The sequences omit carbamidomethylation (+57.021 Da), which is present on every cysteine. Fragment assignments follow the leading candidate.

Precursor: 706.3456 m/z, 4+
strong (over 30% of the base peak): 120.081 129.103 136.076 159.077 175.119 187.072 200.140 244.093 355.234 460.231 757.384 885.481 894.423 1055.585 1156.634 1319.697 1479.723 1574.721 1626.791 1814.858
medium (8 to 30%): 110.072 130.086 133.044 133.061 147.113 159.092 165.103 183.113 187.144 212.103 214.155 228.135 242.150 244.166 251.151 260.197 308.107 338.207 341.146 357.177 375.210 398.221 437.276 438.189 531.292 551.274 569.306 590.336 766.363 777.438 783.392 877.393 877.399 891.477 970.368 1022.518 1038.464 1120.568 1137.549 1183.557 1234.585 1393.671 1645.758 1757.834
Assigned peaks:
110.072	imm. H
120.081	imm. F
133.044	imm. C(cam)
136.076	imm. Y
159.092	imm. W
175.119	y1
357.177	int. DQI
438.189	b3
531.292	y4
551.274	b4
757.384	y6
877.393	b7-H2O
885.481	y7
1055.585	y9
1156.634	y10
1319.697	y11
1479.723	y12
1626.791	y13
1757.834	y14
1814.858	y15
Suggested sequence: WNHITDQIGMFCYTGLKPEQVER (strong, 85%)
Elemental formula: C125H188N34O37S2
Monoisotopic mass: 2821.3316 Da
Precursor mass error: +7.7 ppm
Bond coverage: 13 of 22
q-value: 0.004
Protein match: Aspartate aminotransferase (LOC118273610, A0A9R0EP19)
Species: Spodoptera frugiperda
Measured neutral mass: 2821.353 Da
Order not fixed by the main ion series: W1-H3, T5-I8, G15-L16, P18-E19, Q20-E22

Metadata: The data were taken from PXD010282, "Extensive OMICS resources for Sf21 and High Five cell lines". The study covers Spodoptera frugiperda and Trichoplusia ni. Sample conditions: strain: Sf21; material: cells; extract: tryptic peptides, high pH reversed-phase prefractionated; method: MaxQuant Andromeda peak list, HCD FTMS. The sample was digested using trypsin. Processing: isotope clusters collapsed and converted to charge 1; other peaks left as measured.